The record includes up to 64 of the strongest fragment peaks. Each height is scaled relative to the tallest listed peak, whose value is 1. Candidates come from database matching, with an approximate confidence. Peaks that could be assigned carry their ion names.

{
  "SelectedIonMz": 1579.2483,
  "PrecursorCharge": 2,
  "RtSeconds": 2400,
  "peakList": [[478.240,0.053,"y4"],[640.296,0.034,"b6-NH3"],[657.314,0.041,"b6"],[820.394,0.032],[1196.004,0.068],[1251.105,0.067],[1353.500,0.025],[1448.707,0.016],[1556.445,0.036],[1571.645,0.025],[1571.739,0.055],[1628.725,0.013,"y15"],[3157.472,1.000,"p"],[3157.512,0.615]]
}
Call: NLTQEAYPILGGNASPSNSGYPAVYDVM(ox)GR [0.60]
Precursor neutral mass: 3156.482 Da

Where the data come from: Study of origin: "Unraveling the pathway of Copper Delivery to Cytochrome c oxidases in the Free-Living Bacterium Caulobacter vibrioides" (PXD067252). The analysed material came from Caulobacter vibrioides NA1000. Conditions of this sample: strain: NA1000; material: whole cells. The protease used was trypsin. The instrument was timsTOF Pro.